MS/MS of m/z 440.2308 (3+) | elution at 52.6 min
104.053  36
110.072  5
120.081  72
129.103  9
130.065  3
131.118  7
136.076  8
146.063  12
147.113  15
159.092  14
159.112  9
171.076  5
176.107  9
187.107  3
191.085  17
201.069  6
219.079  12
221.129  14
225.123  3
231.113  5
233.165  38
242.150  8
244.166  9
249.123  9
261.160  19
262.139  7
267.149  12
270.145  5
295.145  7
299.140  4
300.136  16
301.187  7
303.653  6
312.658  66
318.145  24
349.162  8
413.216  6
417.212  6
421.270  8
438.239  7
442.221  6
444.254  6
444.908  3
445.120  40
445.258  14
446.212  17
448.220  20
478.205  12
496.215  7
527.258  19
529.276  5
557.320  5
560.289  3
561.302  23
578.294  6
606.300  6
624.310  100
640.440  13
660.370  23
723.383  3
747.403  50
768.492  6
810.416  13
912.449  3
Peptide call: LFFTSVPGGHEK
Certainty: 99%
Could also be: none close
Chemical formula: C62H91N15O17; Calculated monoisotopic mass: 1317.6717 Da; Precursor mass error: -0.9 ppm; Explained intensity: 43%; Bond coverage: 7 of 11; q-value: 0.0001; Residues whose order the peaks leave open: L1-F2, F3-T4, H10-E11
Labelled peaks:
| m/z | ion |
|---|---|
| 110.07 | imm. H |
| 120.08 | imm. F |
| 129.10 | y1-H2O |
| 147.11 | y1 |
| 233.17 | a2 |
| 261.16 | b2 |
| 303.65 | y6-H2O²⁺ |
| 312.66 | y6²⁺ |
| 349.16 | internal PGGH |
| 413.22 | y3 |
| 478.21 | internal PGGHE |
| 527.26 | y5 |
| 578.29 | b5-H2O |
| 606.30 | y6-H2O |
| 624.31 | y6 |
| 723.38 | y7 |
| 810.42 | y8 |
Probably co-isolated: MSVIWDK (2+, m/z 439.73): b2 219.08, y2 262.14, y3 448.22, y4 561.30, y5 660.37, y6 747.40

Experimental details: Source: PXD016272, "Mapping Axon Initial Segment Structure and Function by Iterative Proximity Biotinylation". Species sampled: Rattus norvegicus. Sample details: strain: Sprague-Dawley; material: primary hippocampal neurons; extract: streptavidin pull-down of biotinylated proteins. The enzyme used for digestion was trypsin. Method used for fragmentation: HCD.